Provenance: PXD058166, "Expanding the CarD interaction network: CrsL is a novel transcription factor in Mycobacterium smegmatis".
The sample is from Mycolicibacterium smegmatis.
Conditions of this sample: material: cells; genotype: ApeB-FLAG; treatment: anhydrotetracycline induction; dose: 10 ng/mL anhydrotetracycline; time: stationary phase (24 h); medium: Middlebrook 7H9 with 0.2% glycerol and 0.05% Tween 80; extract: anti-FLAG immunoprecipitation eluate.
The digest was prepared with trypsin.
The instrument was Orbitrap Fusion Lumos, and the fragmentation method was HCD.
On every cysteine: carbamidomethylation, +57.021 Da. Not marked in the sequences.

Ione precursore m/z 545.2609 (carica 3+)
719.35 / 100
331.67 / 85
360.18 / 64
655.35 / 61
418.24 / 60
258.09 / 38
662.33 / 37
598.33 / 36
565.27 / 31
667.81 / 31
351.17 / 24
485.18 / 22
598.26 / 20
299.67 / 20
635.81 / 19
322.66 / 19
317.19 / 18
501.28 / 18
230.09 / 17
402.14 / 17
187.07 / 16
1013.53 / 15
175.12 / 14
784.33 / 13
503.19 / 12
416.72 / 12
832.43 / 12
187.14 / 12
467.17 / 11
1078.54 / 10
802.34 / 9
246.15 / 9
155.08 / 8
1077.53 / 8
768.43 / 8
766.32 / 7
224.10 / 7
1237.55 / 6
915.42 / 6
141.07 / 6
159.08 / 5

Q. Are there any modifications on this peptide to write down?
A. Yes. Reportable: oxidation on M12.

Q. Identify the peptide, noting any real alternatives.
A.
- ADLPCGSTIGPM[Oxidation]TAAR: 99%

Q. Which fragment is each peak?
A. int GP at 155.08, a2 at 159.08, y1 at 175.12, b2 at 187.07, int PC-CO at 230.09, y2 at 246.15, int PC at 258.09, y6-CH4SO^2+ at 299.67, y3 at 317.19, y6-H2O^2+ at 322.66, y6^2+ at 331.67, y7-H2O^2+ at 351.17, y7^2+ at 360.18, int PCGS at 402.14, y8^2+ at 416.72, y4 at 418.24, y5-CH4SO at 501.28, int PCGST at 503.19, y5 at 565.27, y6-CH4SO at 598.33, y13-CH4SO^2+ at 635.81, y7-CH4SO at 655.35, y6 at 662.33, y13^2+ at 667.81, y7 at 719.35, y8-CH4SO at 768.43, b8-H2O at 784.33, b8 at 802.34, y8 at 832.43, b9 at 915.42, y11-CH4SO at 1013.53, y11 at 1077.53, y11 isotope at 1078.54, y12 at 1237.55

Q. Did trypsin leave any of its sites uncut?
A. Zero missed sites.